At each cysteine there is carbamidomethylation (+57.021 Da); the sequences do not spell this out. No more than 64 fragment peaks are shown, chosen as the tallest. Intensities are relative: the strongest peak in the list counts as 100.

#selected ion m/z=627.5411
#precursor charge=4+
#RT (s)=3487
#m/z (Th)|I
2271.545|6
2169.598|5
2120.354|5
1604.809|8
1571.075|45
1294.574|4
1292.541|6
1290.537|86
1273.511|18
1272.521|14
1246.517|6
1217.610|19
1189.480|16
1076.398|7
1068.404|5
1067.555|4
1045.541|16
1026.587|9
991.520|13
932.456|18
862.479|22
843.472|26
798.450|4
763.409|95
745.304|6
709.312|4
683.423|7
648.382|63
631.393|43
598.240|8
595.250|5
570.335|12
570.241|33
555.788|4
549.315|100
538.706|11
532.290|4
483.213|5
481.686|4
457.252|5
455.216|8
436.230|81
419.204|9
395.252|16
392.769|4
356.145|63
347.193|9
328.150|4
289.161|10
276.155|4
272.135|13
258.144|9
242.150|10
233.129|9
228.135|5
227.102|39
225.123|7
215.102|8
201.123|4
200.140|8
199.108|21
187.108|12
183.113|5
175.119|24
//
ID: KGCHDFGCNLTPEEVDVLFNR
Estimated probability: 0.99
Modifications: only the fixed ones
Formula: C107H163N31O35S2
Calculated mass: 2506.1369 Da
Share of listed intensity explained: 71%
Backbone bonds with an ion: 15 of 20
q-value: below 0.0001
Organism: Schistosoma mansoni
Observed mass: 2506.135 Da
Marked peaks: y1 at 175.12, internal VD-CO at 187.11, internal TP at 199.11, internal VD at 215.10, internal PE at 227.10, y2-NH3 at 272.14, y2 at 289.16, internal TPE at 328.15, internal PEE at 356.15, y3-NH3 at 419.20, y3 at 436.23, a4 at 455.22, b8++ at 481.69, b4 at 483.21, y4-NH3 at 532.29, b9++ at 538.71, y4 at 549.32, a5 at 570.24, b10++ at 595.25, b5 at 598.24, y5 at 648.38, b6 at 745.30, y6 at 763.41, y7 at 862.48, y8 at 991.52, b9 at 1076.40, b10 at 1189.48, y10 at 1217.61, b11-H2O at 1272.52, b11-NH3 at 1273.51, b11 at 1290.54
Apparently also in the isolation window: NLTELILANPR/2 at m/z 627.36, with b2 at 228.14, y4 at 457.25, y5 at 570.34, y6 at 683.42, y9 at 1026.59

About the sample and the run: The sample analysed here came from Schistosoma mansoni. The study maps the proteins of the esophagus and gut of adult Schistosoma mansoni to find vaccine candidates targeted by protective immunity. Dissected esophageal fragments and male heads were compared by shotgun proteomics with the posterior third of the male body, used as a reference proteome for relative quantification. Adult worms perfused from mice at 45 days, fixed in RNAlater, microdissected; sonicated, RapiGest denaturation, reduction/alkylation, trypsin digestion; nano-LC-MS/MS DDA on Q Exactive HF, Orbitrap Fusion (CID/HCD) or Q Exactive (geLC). Experimental condition: material: esophageal fragment; time: adult, 45 days after mouse infection. Protease: trypsin.